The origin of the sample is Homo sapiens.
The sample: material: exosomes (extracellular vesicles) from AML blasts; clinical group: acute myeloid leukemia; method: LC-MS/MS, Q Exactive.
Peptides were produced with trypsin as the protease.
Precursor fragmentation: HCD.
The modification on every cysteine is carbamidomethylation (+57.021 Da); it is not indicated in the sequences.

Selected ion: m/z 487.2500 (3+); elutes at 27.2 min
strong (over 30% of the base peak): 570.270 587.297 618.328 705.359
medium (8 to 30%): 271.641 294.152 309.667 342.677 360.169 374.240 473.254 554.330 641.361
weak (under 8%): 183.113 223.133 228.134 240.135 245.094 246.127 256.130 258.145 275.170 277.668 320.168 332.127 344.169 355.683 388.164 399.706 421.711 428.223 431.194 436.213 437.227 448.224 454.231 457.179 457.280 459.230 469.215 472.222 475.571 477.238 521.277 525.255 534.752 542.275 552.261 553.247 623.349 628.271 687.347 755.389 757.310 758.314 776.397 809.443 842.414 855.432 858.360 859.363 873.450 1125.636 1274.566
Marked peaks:
y2: 275.170
y3: 374.240
y4: 521.277
y5: 618.328
y5 2+: 309.667
y6: 705.359
y7: 776.397
y8: 873.450
y8 2+: 437.227
b3: 360.169
b4: 473.254
b5: 587.297
b5 2+: 294.152
b6 2+: 342.677
b7: 755.389
b8: 842.414
b8 2+: 421.711
y2-NH3: 258.145
y4-CH4SO: 457.280
y5-CH4SO: 554.330
y5-CH4SO 2+: 277.668
y6-CH4SO: 641.361
y6-H2O: 687.347
y8-H2O: 855.432
y8-H2O 2+: 428.223
y10-NH3 2+: 542.275
b2-NH3: 183.113
b5-NH3: 570.270
b10-H2O 2+: 534.752
int(LN): 228.134
int(PM(ox)): 245.094
int(PAS): 256.130
int(SPM(ox)): 332.127
int(CLN): 388.164
int(SPM(ox)V): 431.194
int(PM(ox)VQ): 472.222
Rank 1: KACLNPASPM(ox)VQK (confident)
PTMs: oxidation on M10 | Monoisotopic mass: 1458.7323 Da | Mass error: -2.8 ppm | Cleavages seen: 9 of 12 | Organism: Homo sapiens | Precursor neutral mass: 1458.728 Da | Order not fixed by the main ion series: K1-C3, Q12-K13